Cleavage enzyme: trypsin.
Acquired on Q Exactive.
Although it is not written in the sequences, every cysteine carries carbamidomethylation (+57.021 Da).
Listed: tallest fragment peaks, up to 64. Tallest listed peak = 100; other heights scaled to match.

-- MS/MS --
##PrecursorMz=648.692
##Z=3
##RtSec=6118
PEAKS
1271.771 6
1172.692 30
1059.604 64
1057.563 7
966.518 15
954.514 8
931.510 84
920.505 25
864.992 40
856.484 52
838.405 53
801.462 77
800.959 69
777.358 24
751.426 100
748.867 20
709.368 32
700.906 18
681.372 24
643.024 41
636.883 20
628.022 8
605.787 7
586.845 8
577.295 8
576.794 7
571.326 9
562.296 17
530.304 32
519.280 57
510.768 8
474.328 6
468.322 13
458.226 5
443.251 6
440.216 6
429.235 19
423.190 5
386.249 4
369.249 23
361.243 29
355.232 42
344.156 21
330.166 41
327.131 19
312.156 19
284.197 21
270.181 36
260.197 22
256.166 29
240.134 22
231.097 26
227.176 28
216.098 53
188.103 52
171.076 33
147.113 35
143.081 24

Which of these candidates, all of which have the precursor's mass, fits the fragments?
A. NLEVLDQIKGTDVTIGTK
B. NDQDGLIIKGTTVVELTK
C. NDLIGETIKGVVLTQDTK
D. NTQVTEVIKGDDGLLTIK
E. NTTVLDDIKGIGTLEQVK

Which one? D, NTQVTEVIKGDDGLLTIK.

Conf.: 0.99
Interpreted peaks:
y1: 147.113
a2: 188.103
b2: 216.098
internal LL: 227.176
internal TE: 231.097
y2: 260.197
internal GLL: 284.197
internal VTE-H2O: 312.156
b3-NH3: 327.131
internal VTE: 330.166
b3: 344.156
y3: 361.243
y8-NH3++: 429.235
internal TEVI: 443.251
internal QVTE: 458.226
y4: 474.328
y10++: 530.304
y11++: 586.845
prec-NH3+++: 643.024
y13++: 700.906
y14++: 751.426
y15++: 800.959
y15++ iso1: 801.462
y8-H2O: 856.484
y16++: 864.992
y9: 931.510
y10: 1059.604
y11: 1172.692
y12: 1271.771